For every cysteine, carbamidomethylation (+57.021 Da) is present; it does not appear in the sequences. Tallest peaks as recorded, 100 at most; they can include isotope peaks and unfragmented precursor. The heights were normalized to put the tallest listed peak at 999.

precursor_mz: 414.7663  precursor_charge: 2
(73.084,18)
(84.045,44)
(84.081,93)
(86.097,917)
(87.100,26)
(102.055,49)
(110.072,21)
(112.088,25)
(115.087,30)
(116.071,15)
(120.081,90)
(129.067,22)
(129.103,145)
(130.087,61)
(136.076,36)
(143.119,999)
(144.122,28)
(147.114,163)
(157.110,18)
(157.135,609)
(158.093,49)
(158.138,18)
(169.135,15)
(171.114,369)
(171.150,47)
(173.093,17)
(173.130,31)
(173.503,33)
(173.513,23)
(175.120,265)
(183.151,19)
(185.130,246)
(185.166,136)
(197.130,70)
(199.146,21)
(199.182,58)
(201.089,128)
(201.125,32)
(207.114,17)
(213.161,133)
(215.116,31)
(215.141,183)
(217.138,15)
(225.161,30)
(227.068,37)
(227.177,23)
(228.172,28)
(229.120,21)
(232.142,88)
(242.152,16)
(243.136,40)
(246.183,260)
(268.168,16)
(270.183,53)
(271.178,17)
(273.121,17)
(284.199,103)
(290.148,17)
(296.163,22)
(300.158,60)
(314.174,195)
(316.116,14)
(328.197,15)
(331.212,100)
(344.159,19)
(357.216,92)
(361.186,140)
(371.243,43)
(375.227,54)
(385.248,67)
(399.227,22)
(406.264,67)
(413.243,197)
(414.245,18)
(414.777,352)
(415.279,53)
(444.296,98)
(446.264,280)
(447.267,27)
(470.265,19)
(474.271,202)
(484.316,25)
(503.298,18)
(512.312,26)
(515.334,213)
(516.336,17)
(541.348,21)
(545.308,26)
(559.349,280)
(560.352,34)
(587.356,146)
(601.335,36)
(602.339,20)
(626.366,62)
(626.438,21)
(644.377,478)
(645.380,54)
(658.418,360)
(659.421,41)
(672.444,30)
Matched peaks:
- a2, 143.119
- immonium L/I, 86.097
- int. LA-CO, 157.135
- b2, 171.114
- y6, 658.418
- y4, 446.264
- y5, 559.349
- y2, 246.183
- int. LA, 185.130
- int. VLAE, 413.243
- int. LAE, 314.174
- y1, 147.114
- y1-H2O, 129.103
- int. VL-CO, 185.166
- int. VL, 213.161
- int. AE, 201.089
- int. VLA, 284.199
- immonium K-NH3, 84.081
- y3-H2O, 357.216
- y1-NH3, 130.087
- int. AEV, 300.158
- y3, 375.227
- b3, 270.183
- immonium E, 102.055
- int. VV-CO, 171.150
- immonium E-H2O, 84.045
- y6 isotope, 659.421
- y5 isotope, 560.352
- int. EV-CO, 201.125
- y2-H2O, 228.172
- a2 isotope, 144.122
- y4 isotope, 447.267
- immonium L/I isotope, 87.100
- int. LAE-H2O, 296.163
- int. VV, 199.146
- int. EV, 229.120
- int. LA-CO isotope, 158.138
- int. VLAE isotope, 414.245
- int. AE-CO, 173.093
Peptide candidates:
- AVVLAEVK: 99%
PTMs: none
Elemental formula: C38H69N9O11
Monoisotopic mass: 827.5117 Da
Error: +7.7 ppm
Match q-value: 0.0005
From protein: Multifunctional tryptophan biosynthesis protein (TRP3, P00937)
Location: 268-275
Taxon: Saccharomyces cerevisiae
Observed mass: 827.518 Da

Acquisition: The biological material was derived from Saccharomyces cerevisiae. Sample conditions: method: nano C18 LC, Orbitrap Fusion DDA, label-free. enzyme=trypsin. The method of fragmentation was HCD.